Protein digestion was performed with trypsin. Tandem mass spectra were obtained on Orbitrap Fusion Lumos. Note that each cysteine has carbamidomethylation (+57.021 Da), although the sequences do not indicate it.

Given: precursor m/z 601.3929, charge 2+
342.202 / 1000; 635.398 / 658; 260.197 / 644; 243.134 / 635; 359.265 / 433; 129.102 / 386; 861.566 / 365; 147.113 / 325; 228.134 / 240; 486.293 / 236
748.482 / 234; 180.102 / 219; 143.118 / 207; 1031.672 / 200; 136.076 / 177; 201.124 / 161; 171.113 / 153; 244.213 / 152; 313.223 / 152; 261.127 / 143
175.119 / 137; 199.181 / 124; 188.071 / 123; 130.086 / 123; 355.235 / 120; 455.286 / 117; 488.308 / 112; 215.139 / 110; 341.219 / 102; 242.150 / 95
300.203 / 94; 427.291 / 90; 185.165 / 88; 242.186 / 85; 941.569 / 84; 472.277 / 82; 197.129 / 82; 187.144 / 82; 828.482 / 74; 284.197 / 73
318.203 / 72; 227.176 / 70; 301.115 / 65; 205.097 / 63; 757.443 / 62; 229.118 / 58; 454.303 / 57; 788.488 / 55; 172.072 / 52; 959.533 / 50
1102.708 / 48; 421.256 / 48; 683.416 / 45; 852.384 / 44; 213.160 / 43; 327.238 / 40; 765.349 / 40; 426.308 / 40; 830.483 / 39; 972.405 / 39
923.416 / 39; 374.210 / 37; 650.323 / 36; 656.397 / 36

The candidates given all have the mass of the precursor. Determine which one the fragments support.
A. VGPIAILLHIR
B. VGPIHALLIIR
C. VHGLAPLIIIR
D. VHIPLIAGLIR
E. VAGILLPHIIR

VAGILLPHIIR (E).

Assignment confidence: confident
Peaks accounted for: a(2) at 143.118, b(2) at 171.113, y(1) at 175.119, b(3) at 228.134, int(AGI) at 242.150, int(GIL) at 284.197, a(4) at 313.223, y(5)++ at 318.203, b(4) at 341.219, int(AGIL) at 355.235, a(5) at 426.308, b(5) at 454.303, y(5) at 635.398, y(6) at 748.482, y(7) at 861.566, y(9) at 1031.672, y(10) at 1102.708
Likely interfering peptide: LM(ox)LATGIPELK, 2+, precursor 601.35. Ions: y(1) at 147.113, y(2) at 260.197, b(2) at 261.127, b(3) at 374.210, y(4) at 486.293, y(6) at 656.397, y(7) at 757.443, y(8) at 828.482, y(9) at 941.569